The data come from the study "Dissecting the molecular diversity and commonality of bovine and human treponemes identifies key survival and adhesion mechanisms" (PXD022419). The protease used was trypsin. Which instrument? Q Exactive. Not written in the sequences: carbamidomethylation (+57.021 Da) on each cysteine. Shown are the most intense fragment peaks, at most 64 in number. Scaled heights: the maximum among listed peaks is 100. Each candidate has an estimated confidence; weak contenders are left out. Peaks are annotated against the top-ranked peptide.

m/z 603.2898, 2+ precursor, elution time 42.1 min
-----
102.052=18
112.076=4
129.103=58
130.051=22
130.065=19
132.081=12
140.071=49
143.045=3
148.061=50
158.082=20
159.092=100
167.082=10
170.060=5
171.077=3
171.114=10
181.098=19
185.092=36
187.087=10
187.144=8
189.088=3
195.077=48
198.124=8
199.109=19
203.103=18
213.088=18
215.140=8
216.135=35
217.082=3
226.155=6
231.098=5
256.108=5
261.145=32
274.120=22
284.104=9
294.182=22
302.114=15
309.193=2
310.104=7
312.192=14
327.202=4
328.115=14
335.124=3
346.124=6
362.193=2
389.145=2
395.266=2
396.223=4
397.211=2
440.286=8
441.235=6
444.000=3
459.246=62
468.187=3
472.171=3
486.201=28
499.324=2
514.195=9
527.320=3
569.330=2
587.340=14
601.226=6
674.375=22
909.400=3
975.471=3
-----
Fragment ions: 130.05 [y(1)-H2O], 148.06 [y(1)], 159.09 [imm W], 171.11 [internal PT-CO], 181.10 [internal PT-H2O], 187.14 [internal TL-CO], 189.09 [internal TD-CO], 198.12 [internal SK-H2O], 199.11 [internal PT], 203.10 [a(2)], 213.09 [b(2)-H2O], 215.14 [internal TL], 216.14 [internal SK], 217.08 [internal TD], 226.16 [internal KP], 231.10 [b(2)], 256.11 [internal WS-H2O], 261.15 [y(2)], 274.12 [internal WS], 294.18 [internal PTL-H2O], 302.11 [internal DW], 309.19 [internal KPT-H2O], 312.19 [internal PTL], 327.20 [internal KPT], 328.12 [b(3)-H2O], 346.12 [b(3)], 362.19 [y(3)], 389.15 [internal DWS], 440.29 [internal KPTL], 441.24 [y(4)-H2O], 459.25 [y(4)], 514.20 [b(4)-H2O], 569.33 [y(5)-H2O], 587.34 [y(5)], 601.23 [b(5)-H2O], 674.38 [y(6)], 975.47 [y(8)]
Proposed peptide: ETDWSKPTLE - 0.99
Molecular formula: C53H80N12O20
Calculated mass: 1204.5612 Da
Precursor error: +3.2 ppm
Share of listed intensity explained: 62%
Bond coverage: 8 of 9
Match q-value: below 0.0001
Observed mass: 1204.565 Da